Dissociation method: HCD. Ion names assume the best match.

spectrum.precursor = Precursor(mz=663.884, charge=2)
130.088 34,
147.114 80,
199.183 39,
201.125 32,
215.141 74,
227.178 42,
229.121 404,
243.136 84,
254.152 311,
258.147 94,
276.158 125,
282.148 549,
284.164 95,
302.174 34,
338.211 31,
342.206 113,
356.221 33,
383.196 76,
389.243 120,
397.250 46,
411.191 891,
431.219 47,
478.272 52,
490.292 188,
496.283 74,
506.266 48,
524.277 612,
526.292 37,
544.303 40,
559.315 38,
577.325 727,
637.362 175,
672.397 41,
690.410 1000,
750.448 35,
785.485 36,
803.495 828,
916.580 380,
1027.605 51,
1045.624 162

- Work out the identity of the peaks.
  {"y(1)-NH3": 130.088, "y(1)": 147.114, "LL-CO internal": 199.183, "LS internal": 201.125, "TL internal": 215.141, "LL internal": 227.178, "VE internal": 229.121, "EL internal": 243.136, "a(3)": 254.152, "y(2)-H2O": 258.147, "y(2)": 276.158, "b(3)": 282.148, "LST-H2O internal": 284.164, "LST internal": 302.174, "ELL-H2O internal": 338.211, "VEL internal": 342.206, "ELL internal": 356.221, "a(4)": 383.196, "y(3)": 389.243, "b(4)": 411.191, "STLE internal": 431.219, "y(4)": 490.292, "a(5)": 496.283, "b(5)-H2O": 506.266, "b(5)": 524.277, "y(5)-H2O": 559.315, "y(5)": 577.325, "b(6)": 637.362, "y(6)-H2O": 672.397, "y(6)": 690.410, "b(7)": 750.448, "y(7)-H2O": 785.485, "y(7)": 803.495, "y(8)": 916.580, "y(9)-H2O": 1027.605, "y(9)": 1045.624}

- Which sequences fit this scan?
  (-17.03)-QAVELLLSTLEK
Probability: 0.99

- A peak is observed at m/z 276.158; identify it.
  That peak, m/z 276.158, is y(2): the last 2 residues (EK), charge 1+.